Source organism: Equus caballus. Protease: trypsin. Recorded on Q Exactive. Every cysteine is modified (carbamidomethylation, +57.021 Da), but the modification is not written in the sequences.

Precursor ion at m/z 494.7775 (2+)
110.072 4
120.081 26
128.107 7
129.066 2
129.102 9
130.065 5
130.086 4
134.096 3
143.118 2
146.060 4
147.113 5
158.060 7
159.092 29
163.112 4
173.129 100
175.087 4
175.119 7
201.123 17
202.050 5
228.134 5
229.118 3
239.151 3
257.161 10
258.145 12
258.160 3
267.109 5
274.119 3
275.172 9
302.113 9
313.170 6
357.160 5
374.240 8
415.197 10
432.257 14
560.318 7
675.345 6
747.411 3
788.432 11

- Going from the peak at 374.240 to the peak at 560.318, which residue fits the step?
  The two peaks differ by 186.078; this matches tryptophan (W), residue mass 186.079.

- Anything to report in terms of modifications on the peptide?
  Modifications to report: none.

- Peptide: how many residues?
  The peptide is 8 residues long.

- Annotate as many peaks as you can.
  147.113,y1 +K
275.172,y2 +Q
374.240,y3 +V
560.318,y4 +W
675.345,y5 +D
788.432,y6 +L
201.123,b2 +SI
129.102,y1-H2O
130.086,y1-NH3
257.161,y2-H2O
258.145,y2-NH3
173.129,a2
228.134,int. VQ
229.118,int. LD
274.119,int. DW-CO
302.113,int. DW
415.197,int. LDW
159.092,W immonium

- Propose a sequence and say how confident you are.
  SILDWVQK (confidence 99%)